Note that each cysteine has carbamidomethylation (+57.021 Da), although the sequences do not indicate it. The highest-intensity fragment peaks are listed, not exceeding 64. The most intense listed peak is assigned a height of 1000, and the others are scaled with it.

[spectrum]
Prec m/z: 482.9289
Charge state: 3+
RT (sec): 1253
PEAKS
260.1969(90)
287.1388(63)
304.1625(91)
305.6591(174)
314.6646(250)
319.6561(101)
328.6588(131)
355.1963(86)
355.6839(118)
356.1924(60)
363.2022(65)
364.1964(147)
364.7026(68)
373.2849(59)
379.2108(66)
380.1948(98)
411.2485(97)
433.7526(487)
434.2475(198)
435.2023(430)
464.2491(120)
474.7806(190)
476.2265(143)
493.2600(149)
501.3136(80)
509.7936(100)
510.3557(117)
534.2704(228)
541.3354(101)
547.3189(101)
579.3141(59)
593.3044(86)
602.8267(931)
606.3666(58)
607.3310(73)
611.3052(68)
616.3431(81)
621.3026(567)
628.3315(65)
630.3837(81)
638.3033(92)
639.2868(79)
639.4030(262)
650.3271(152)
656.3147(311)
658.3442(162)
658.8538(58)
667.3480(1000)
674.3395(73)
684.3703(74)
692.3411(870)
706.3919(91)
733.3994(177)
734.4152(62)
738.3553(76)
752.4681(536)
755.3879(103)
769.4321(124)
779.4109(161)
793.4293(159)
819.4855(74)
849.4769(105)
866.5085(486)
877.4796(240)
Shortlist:
1. IEADRVIWTTSR [0.99]
Mods: none
Explained intensity: 22%
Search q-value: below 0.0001
Source protein: Uncharacterized protein (MXAN_6184, Q1CZ58)
Organism: Myxococcus xanthus
Order not fixed by the main ion series: A3-D4, R5-V6, T10-R12
Ions assigned:
363.2022: y3
464.2491: y4
650.3271: y5
509.7936: y8^2
602.8267: y10^2
667.3480: y11^2
684.3703: b6
658.3442: y11-H2O^2
Likely co-fragmented peptide: QLHNYVASVMER, charge 3, m/z 482.91; its peaks: y2 304.1625, b3 379.2108, y3 435.2023, y4 534.2704, y5 621.3026, b5 656.3147, y6 692.3411, b6 755.3879

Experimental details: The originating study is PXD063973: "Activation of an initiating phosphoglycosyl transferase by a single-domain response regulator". Sample species: Myxococcus xanthus DK 1622. Sample conditions: strain: DK1622 background; material: cells. The proteins were cleaved with trypsin. Note that the data were acquired on Orbitrap Exploris 480 with HCD fragmentation.